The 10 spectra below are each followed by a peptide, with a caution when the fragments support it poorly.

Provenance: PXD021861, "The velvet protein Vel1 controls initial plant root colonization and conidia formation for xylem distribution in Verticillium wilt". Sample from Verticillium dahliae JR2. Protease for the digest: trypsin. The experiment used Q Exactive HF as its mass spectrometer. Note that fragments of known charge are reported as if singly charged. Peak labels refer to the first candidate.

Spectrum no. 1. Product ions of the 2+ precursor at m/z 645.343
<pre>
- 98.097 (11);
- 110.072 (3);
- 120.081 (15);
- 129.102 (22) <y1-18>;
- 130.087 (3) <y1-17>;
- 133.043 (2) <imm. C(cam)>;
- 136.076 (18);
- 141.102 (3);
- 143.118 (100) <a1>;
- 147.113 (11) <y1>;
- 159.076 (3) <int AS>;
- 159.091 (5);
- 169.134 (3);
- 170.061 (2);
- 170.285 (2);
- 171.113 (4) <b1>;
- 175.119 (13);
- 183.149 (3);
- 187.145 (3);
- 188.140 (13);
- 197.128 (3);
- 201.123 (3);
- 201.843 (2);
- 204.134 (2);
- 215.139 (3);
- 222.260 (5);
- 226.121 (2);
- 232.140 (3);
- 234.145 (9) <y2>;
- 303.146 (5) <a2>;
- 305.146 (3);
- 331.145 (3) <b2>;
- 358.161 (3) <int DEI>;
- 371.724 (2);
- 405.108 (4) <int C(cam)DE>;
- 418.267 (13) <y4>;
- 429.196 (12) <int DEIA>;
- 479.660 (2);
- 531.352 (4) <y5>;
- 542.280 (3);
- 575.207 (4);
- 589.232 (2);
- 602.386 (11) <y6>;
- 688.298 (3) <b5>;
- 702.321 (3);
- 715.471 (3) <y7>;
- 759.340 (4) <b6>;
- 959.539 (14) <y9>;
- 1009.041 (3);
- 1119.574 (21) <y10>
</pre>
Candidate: (cam)-IC(cam)DEIAIIASK
Reliability: 0.90
Runners-up: nothing close

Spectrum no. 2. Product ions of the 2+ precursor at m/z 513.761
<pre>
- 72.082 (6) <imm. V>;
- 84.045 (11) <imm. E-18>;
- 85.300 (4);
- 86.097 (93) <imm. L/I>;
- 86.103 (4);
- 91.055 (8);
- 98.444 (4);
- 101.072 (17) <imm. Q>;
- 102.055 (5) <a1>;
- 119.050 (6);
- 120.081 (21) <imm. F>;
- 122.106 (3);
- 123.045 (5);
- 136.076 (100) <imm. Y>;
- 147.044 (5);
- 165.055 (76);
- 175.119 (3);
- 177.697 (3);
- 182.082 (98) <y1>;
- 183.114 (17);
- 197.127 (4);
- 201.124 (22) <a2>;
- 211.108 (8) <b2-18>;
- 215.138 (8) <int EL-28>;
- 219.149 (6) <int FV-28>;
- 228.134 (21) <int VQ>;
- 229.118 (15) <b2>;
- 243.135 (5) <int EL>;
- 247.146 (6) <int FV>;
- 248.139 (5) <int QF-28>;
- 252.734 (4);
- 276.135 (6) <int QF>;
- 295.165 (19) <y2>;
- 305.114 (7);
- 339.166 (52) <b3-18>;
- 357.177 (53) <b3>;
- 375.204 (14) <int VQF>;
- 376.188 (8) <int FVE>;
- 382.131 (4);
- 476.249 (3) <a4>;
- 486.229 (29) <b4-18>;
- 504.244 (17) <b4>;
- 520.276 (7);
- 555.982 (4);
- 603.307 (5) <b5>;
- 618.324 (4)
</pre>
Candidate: EVQFVELY
Reliability: 0.99
Runners-up: nothing close

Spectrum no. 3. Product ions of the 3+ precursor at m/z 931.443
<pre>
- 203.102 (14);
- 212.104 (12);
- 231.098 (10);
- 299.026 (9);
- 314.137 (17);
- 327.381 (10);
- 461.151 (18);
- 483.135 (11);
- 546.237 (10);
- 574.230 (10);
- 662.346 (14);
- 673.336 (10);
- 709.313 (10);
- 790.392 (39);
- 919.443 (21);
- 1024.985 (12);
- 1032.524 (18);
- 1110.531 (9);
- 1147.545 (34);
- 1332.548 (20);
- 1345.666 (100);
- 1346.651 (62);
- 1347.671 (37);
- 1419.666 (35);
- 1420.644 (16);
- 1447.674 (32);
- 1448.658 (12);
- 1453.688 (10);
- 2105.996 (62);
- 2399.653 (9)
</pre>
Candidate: no peptide assigned

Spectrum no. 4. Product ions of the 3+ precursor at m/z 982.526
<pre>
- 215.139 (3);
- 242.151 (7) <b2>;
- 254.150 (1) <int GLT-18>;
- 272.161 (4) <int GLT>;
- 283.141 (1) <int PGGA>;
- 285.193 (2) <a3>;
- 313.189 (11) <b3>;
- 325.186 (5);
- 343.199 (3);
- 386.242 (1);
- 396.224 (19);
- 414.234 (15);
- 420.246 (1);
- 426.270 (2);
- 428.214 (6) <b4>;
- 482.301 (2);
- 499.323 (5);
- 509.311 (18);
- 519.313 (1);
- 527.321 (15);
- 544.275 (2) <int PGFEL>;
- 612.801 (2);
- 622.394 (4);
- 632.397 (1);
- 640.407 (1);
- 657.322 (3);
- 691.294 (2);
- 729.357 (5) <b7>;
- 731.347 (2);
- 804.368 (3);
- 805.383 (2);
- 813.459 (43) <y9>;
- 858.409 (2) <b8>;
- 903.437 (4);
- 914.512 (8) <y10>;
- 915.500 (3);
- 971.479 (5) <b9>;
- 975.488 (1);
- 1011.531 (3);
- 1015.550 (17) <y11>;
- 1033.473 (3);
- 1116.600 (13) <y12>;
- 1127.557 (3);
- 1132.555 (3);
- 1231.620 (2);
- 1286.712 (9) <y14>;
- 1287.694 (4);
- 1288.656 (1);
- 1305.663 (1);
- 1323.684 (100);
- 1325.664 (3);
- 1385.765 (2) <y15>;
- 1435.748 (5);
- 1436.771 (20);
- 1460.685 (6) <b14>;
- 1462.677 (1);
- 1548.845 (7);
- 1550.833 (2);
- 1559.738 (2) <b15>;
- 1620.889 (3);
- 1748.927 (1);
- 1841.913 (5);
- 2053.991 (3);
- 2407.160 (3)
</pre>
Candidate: LQADPGFELTTSAEVVGLTTTPGGAVTGVR with an M+1 precursor
Reliability: 0.90
Runners-up: nothing close

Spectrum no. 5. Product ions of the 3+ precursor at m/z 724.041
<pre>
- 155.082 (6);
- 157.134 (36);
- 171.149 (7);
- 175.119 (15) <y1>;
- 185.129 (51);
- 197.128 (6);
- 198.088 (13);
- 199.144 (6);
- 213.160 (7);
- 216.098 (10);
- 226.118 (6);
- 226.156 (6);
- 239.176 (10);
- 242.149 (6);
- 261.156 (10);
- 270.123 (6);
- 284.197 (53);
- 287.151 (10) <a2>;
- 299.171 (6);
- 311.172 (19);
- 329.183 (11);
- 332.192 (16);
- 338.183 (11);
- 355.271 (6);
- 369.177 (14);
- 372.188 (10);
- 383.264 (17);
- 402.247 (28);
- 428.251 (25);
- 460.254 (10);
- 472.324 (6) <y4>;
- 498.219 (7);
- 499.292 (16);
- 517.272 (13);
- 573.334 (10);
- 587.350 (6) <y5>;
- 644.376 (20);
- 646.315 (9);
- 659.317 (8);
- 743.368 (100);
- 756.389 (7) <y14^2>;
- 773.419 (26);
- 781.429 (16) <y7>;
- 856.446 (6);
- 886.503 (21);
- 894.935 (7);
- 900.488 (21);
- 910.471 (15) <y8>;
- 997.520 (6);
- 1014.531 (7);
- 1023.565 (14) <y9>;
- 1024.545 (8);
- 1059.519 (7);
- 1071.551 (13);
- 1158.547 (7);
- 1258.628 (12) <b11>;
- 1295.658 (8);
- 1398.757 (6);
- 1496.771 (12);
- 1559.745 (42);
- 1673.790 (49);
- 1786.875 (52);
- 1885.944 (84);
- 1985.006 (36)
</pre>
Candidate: QWLQTATGC(cam)VIEGHDLLAR with an M+2 precursor
Reliability: 0.85
Runners-up: nothing close

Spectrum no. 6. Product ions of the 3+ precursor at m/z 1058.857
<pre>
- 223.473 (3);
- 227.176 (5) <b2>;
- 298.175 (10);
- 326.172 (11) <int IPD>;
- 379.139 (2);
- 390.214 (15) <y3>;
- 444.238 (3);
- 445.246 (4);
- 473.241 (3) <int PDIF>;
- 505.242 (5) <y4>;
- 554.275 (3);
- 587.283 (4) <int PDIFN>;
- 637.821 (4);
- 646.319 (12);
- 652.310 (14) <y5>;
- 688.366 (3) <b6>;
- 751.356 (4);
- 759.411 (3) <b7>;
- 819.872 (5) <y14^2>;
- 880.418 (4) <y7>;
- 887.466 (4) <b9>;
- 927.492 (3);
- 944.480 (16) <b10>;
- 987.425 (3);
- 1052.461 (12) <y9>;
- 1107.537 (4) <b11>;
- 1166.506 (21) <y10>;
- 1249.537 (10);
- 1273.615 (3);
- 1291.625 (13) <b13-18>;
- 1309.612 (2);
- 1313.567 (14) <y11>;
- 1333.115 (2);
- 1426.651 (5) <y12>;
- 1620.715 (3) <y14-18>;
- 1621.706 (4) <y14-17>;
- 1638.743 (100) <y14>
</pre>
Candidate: LLADQFAGAGYTTLIPDIFNGDEVFDWGK with an M+1 precursor
Reliability: 0.99
Runners-up: nothing close

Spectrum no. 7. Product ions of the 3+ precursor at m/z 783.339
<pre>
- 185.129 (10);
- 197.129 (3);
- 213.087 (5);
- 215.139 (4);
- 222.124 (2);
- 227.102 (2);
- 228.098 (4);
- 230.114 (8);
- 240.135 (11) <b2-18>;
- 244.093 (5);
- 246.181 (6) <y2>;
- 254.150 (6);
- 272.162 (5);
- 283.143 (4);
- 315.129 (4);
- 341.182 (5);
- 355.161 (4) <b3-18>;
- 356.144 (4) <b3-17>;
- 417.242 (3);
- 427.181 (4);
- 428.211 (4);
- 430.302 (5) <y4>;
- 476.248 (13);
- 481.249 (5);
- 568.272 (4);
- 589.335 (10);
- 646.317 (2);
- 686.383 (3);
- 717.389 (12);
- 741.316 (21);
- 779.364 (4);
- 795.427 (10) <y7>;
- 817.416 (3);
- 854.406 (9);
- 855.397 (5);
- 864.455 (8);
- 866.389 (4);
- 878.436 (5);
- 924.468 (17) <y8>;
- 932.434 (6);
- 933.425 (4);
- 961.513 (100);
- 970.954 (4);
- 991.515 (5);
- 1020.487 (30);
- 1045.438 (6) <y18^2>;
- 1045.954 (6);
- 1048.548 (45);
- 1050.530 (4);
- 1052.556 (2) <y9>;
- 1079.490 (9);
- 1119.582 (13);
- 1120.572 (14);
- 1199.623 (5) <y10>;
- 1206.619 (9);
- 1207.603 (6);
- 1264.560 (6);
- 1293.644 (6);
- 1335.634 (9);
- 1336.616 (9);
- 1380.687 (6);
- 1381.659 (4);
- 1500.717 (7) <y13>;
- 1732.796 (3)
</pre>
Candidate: EKDDEDDGEDFKESYDALVK with an M+1 precursor
Reliability: 0.90
Runners-up: nothing close

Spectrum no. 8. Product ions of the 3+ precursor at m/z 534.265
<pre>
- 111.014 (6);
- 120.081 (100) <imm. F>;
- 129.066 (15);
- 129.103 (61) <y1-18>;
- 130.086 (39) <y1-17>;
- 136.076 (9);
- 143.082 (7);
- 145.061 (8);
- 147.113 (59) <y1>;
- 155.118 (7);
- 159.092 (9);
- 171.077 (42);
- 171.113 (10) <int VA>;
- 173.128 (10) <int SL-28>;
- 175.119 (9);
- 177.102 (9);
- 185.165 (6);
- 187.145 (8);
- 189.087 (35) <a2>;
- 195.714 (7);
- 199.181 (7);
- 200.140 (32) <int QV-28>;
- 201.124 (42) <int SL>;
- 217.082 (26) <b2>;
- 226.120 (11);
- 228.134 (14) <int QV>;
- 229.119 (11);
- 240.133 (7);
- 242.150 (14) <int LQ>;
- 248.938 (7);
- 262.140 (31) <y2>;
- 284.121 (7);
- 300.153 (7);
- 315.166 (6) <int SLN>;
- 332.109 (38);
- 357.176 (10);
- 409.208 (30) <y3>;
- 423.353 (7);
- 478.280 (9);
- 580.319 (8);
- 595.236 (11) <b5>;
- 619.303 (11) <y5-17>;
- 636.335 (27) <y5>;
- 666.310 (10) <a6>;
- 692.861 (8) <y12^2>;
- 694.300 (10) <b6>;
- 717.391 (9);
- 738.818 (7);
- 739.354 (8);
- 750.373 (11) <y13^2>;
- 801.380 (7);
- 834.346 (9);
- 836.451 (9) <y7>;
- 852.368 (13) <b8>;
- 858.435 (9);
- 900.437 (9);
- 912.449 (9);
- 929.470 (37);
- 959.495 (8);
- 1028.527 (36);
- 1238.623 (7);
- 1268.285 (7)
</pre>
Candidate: TDDLQVASLNLFDK and a sodium ion in place of a proton (+21.982 Da), position not fixed by the fragments
Reliability: 0.90
Runners-up: nothing close

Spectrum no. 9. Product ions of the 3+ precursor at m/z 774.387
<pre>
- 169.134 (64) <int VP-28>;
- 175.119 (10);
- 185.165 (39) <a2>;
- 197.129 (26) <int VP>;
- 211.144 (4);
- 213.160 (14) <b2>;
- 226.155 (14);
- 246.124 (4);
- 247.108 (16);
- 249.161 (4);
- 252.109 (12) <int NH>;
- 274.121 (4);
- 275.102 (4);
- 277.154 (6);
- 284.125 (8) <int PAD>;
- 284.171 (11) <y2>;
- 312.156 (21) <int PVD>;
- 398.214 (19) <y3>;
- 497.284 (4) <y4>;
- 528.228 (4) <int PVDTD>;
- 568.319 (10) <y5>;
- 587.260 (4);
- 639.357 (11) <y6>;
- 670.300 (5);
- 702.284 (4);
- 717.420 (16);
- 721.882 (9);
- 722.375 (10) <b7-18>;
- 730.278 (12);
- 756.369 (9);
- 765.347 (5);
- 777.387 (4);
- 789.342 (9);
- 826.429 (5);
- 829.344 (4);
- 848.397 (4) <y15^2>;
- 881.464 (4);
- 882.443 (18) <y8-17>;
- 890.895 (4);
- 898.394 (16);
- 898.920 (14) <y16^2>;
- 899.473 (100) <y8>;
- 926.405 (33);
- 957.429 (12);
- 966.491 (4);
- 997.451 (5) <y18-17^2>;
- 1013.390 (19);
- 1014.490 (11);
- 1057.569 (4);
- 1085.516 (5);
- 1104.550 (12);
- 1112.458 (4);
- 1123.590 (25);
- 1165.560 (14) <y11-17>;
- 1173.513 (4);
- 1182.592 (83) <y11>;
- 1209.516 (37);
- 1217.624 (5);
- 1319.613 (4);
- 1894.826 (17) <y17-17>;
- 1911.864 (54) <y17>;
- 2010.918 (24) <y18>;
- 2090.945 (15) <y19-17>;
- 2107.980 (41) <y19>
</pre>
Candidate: LVPVDTDFNHPADPYAAVNHK with an M+1 precursor
Reliability: 0.99
Runners-up: nothing close

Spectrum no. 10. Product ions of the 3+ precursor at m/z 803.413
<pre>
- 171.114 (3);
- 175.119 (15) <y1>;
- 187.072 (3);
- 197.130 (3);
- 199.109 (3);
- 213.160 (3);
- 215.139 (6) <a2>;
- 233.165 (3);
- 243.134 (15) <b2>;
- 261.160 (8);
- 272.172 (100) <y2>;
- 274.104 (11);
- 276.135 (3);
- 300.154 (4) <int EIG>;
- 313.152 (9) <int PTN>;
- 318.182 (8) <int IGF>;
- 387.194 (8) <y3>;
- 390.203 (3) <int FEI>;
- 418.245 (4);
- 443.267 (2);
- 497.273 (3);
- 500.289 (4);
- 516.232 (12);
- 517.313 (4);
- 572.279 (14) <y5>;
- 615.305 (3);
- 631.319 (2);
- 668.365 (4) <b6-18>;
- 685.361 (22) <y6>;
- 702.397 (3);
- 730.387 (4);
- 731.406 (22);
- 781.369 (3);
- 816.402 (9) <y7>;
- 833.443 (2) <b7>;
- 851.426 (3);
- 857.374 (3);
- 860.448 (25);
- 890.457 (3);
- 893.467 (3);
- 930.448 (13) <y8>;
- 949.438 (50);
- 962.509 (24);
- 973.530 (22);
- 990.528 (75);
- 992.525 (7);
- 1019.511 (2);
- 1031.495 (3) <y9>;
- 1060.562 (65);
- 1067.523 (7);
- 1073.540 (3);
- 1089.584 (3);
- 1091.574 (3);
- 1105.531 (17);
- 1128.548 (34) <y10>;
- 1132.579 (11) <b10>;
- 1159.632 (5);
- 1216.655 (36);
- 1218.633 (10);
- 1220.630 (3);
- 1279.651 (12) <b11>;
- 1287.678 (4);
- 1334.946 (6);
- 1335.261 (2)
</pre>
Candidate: LESVKEFEIGFPTNMIGQDPR with an M+1 precursor
Reliability: 0.90
Runners-up: nothing close